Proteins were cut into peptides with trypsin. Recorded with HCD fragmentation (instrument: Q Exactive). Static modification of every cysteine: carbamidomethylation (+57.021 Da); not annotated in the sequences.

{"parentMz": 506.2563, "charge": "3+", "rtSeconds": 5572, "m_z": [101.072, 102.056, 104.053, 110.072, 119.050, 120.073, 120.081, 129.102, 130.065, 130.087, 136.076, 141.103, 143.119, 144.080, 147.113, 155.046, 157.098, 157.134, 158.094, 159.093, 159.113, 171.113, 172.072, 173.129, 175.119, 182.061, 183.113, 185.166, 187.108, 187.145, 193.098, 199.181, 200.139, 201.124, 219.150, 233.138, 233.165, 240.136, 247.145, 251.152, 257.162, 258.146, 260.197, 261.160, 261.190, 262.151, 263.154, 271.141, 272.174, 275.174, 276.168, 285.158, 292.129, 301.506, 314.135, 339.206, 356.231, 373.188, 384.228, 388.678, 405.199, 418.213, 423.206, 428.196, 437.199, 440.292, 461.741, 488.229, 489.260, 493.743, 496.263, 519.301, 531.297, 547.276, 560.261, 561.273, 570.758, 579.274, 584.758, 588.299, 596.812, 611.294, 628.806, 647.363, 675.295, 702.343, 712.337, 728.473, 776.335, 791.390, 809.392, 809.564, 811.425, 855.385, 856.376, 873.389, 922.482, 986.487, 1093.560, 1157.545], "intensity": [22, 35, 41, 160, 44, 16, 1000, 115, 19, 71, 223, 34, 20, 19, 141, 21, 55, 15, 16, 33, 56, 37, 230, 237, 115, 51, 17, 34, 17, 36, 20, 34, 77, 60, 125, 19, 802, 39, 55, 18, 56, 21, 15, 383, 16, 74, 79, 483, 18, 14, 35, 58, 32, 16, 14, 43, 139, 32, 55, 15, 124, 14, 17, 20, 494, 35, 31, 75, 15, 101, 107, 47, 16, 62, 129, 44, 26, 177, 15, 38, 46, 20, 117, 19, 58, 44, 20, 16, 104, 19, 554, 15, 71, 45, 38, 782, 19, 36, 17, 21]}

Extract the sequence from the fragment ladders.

The 3+ precursor ion, m/z 506.2563, has neutral mass 1515.747 Da.

Stepping through the y ions from the C-terminus, beginning from water plus a proton (19.018):
y1 175.119: +156.101 = R
y2 276.168: +101.049 = T
y3 423.206: +147.038 = M(+15.99)
y4 560.261: +137.055 = H
y5 675.295: +115.034 = D
y6 776.335: +101.040 = T
y7 873.389: +97.054 = P
y8 986.487: +113.098 = L/I
y10 1157.545: +171.058 = a gap that could be G + N
Delta (MH+ - last y): 359.21 = a gap, left open

b-ion series, N-terminus onward, starting at 1.007 (a proton):
b2 261.160: +260.153 = a gap that could be F + L/I
b? 531.297: +270.137 = a gap that could be N + R

Across the two ladders, b 261.160 to the complement of y 1157.545: 99.06 = V

Combined: [gap 260.153]V[gap 171.058]LPTDHM(ox)TR. These steps give only the mass of each gap. Mass does not tell L from I, so L stands for either.

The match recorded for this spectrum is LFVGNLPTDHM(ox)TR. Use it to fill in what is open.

The gap of 260.153 is LF, calculated 260.152.
The gap of 171.058 is GN, calculated 171.064.
Whole peptide: calculated 1515.750 Da, measured 1515.747.

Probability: 0.99
What each peak is: 104.05: M immonium | 110.07: H immonium | 120.08: F immonium | 129.10: internal-VG-CO | 157.10: internal-VG | 158.09: y1-NH3 | 172.07: internal-GN | 175.12: y1 | 219.15: internal-FV-CO | 233.17: a2 | 247.15: internal-FV | 261.16: b2 | 271.14: internal-VGN | 276.17: y2 | 285.16: internal-GNL | 314.14: internal-PTD | 384.23: internal-VGNL | 388.68: y6²⁺ | 405.20: y3-H2O | 418.21: internal-FVGN | 423.21: y3 | 428.20: y7-H2O²⁺ | 437.20: y7²⁺ | 461.74: y8-CH4SO²⁺ | 493.74: y8²⁺ | 496.26: y4-CH4SO | 531.30: b5 | 547.28: y10-CH4SO²⁺ | 560.26: y4 | 570.76: y10-NH3²⁺ | 579.27: y10²⁺ | 596.81: y11-CH4SO²⁺ | 611.29: y5-CH4SO | 628.81: y11²⁺ | 675.30: y5 | 702.34: y12²⁺ | 712.34: y6-CH4SO | 776.34: y6 | 809.39: y7-CH4SO | 855.39: y7-H2O | 856.38: y7-NH3 | 873.39: y7 | 922.48: y8-CH4SO | 986.49: y8 | 1157.55: y10